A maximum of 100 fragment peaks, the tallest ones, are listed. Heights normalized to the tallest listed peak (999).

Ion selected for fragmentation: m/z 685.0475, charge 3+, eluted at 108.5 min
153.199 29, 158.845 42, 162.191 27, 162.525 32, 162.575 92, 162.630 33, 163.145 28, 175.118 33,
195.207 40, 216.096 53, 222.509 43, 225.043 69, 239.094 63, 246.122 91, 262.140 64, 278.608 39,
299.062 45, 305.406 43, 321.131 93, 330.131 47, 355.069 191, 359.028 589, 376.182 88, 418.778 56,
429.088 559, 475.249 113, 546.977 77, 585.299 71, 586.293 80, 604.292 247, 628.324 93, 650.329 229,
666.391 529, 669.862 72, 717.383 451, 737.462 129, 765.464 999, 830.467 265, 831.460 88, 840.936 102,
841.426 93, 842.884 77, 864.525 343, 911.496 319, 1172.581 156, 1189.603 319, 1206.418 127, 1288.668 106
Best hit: DRLPLAVVGSNTIIEVNDK, 99%
Theoretical neutral mass: 2052.1215 Da; Precursor mass error: -0.4 ppm; Share of listed intensity explained: 51%; Cleavages seen: 9 of 18; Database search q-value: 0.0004; Protein match: Septin (LOC113115698, A0A6P6R134); Residues: 222-240; Order not fixed by the main ion series: D1-A6, G9-T12, D18-K19
Labelled peaks:
- 216.096: internal-NT
- 262.140: y2
- 376.182: y3
- 475.249: y4
- 604.292: y5
- 666.391: b6
- 717.383: y6
- 737.462: a7
- 765.464: b7
- 830.467: y7
- 864.525: b8
- 1172.581: y11-NH3
- 1189.603: y11
- 1288.668: y12

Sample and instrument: Species: Carassius carassius. Sample details: material: brain; extract: phosphopeptides (TiO2 enrichment). Peptides were generated by digestion with trypsin. Acquisition instrument: Q Exactive.